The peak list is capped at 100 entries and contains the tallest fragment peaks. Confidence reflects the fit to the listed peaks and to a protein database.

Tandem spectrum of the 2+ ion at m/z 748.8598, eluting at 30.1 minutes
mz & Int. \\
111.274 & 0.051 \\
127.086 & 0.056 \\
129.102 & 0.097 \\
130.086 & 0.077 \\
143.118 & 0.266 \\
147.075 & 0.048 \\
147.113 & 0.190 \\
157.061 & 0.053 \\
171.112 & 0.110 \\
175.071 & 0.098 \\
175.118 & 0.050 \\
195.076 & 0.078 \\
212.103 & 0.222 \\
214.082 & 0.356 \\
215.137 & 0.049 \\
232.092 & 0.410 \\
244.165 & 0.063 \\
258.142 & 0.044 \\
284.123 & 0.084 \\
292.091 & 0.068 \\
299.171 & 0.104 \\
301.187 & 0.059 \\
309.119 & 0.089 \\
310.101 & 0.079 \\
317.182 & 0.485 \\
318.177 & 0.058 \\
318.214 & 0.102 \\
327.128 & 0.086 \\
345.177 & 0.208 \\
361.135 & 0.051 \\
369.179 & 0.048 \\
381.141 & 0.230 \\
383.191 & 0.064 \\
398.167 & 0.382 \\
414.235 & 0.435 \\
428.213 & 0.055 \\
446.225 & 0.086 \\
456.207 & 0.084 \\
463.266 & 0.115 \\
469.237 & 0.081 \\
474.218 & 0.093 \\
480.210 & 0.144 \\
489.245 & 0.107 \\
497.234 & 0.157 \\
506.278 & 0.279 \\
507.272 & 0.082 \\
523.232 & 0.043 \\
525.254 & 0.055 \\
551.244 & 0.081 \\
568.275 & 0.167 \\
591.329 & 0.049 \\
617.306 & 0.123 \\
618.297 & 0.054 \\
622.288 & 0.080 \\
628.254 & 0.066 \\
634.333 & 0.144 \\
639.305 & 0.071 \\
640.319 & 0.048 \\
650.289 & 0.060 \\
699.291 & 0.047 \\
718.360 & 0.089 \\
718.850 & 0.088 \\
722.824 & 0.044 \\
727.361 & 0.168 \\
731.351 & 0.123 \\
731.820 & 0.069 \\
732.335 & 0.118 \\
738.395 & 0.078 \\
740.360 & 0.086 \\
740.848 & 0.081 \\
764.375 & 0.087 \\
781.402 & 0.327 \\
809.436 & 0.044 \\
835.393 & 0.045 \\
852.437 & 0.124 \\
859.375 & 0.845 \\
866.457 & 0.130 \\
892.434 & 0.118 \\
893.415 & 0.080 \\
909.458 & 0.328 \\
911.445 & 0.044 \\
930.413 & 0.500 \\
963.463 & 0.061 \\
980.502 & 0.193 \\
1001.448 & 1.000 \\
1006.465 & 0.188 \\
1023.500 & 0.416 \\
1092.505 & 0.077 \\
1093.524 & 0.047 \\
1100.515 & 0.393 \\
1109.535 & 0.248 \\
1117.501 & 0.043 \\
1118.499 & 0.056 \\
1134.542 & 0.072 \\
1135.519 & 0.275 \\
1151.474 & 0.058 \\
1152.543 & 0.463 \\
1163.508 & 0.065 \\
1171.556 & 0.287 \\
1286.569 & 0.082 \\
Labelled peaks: 129.102 (y1-H2O) | 130.086 (y1-NH3) | 147.075 (a2) | 147.113 (y1) | 157.061 (b2-H2O) | 175.071 (b2) | 214.082 (b3-H2O) | 232.092 (b3) | 258.142 (internal-SGI) | 301.187 (y2-NH3) | 317.182 (a4) | 318.214 (y2) | 345.177 (b4) | 446.225 (a5) | 456.207 (b5-H2O) | 474.218 (b5) | 489.245 (y4-NH3) | 506.278 (y4) | 617.306 (y5-NH3) | 628.254 (b7-NH3) | 634.333 (y5) | 699.291 (b8-NH3) | 764.375 (y6-NH3) | 781.402 (y6) | 852.437 (y7) | 892.434 (y8-NH3) | 909.458 (y8) | 1023.500 (y9) | 1134.542 (y10-H2O) | 1135.519 (y10-NH3) | 1152.543 (y10)
Assignment: SSGIENGAFQGMK[+43.0058]K (probable, 90%)
Molecular formula: C62H101N19O22S; Theoretical neutral mass: 1495.7089 Da; Explained intensity: 37%; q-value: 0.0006; Protein: Decorin (DCN, P07585); Position in protein: 188-201; Residues the ladder does not order: G11-M12

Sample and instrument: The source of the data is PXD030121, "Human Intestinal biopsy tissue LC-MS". Source species: Homo sapiens. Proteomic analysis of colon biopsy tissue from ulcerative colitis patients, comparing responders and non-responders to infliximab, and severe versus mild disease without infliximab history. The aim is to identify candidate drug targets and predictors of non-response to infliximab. Recorded for this sample: material: colon biopsy tissue; clinical group: severe ulcerative colitis; treatment: none (no infliximab history). Digested with trypsin. Instrument: Orbitrap Exploris 480 (fragmentation by HCD).